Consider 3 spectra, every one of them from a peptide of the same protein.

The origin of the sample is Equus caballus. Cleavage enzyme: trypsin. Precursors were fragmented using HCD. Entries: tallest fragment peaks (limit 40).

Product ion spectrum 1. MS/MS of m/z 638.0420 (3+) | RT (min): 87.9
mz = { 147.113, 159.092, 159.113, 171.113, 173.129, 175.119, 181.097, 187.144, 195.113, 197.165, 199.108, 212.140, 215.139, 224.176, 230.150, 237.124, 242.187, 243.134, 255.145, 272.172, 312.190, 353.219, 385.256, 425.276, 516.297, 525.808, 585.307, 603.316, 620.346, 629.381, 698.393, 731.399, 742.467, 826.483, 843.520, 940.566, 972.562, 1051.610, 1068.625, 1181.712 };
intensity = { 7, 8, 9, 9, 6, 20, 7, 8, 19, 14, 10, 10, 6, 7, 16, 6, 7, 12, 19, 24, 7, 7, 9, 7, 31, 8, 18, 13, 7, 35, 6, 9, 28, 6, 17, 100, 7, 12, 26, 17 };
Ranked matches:
  KLEMTKIQPTLLMIPR, 99%
Peaks accounted for: y_1 = 175.119, y_2 = 272.172, y_3 = 385.256, y_4 = 516.297, y_5 = 629.381, y_6 = 742.467, y_7 = 843.520, y_8 = 940.566, y_9 = 1068.625, y_10 = 1181.712, b_2 = 242.187, b_5 = 603.316, b_8 = 972.562, y_2-NH3 = 255.145, y_9-H2O^2 = 525.808, b_2-H2O = 224.176, b_3-H2O = 353.219, b_5-H2O = 585.307, b_7-H2O = 826.483, internal PT-CO = 171.113, internal PT-H2O = 181.097, internal TL-CO = 187.144, internal PT = 199.108, internal TK-H2O = 212.140, internal TL = 215.139, internal TK = 230.150, internal LE = 243.134, internal PTL = 312.190, internal PTLL = 425.276

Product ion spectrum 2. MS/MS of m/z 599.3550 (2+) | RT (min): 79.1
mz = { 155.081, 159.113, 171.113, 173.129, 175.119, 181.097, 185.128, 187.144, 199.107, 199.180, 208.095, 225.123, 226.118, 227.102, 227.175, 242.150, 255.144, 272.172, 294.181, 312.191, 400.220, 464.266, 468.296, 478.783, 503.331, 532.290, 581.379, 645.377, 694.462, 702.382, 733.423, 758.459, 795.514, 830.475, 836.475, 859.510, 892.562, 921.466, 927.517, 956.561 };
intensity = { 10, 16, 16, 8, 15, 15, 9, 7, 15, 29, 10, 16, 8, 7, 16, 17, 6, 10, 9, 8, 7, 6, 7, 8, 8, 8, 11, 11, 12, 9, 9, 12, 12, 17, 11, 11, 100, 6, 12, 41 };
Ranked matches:
  IQPTLLM[Oxidation]IPR, 99%
Peaks accounted for: y_1 = 175.119, y_2 = 272.172, y_4 = 532.290, y_5 = 645.377, y_6 = 758.459, y_7 = 859.510, y_8 = 956.561, y_8^2 = 478.783, b_2 = 242.150, y_2-NH3 = 255.144, y_4-CH4SO = 468.296, y_5-CH4SO = 581.379, y_6-CH4SO = 694.462, y_7-CH4SO = 795.514, y_8-CH4SO = 892.562, b_2-NH3 = 225.123, internal PTL-H2O = 294.181, internal PTL = 312.191

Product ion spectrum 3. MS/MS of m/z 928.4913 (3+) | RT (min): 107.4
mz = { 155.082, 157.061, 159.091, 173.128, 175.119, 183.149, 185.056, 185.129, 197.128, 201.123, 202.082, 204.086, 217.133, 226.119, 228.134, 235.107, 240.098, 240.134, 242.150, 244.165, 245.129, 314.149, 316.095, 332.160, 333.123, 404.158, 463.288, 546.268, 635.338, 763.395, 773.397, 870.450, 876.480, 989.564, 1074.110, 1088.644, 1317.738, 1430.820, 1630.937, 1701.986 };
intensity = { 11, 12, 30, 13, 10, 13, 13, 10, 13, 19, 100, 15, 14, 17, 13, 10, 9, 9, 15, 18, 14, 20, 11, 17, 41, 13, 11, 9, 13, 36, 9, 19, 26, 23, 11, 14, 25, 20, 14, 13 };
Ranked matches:
  SNMAFSPFSIASLLTQVLLGAGDSTKK, 99%
Peaks accounted for: y_4 = 463.288, y_6 = 635.338, y_8 = 763.395, y_9 = 876.480, y_10 = 989.564, y_13 = 1317.738, y_14 = 1430.820, y_16 = 1630.937, y_17 = 1701.986, b_2 = 202.082, b_3 = 333.123, b_4 = 404.158, b_2-NH3 = 185.056, b_3-NH3 = 316.095, internal SI-CO = 173.128, internal IA = 185.129, internal SI = 201.123, internal PF-CO = 217.133, internal QV = 228.134, internal FS = 235.107, internal LGA = 242.150, internal PF = 245.129, internal FSP-H2O = 314.149, internal FSP = 332.160

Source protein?
Serpin family G member 1 (SERPING1, F7CZW9).

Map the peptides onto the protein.
SNMAFSPFSIASLLTQVLLGAGDSTKK (233-259), KLEMTKIQPTLLMIPR (453-468), IQPTLLMIPR (459-468).

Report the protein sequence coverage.
A total of 43 of 568 residues (8%).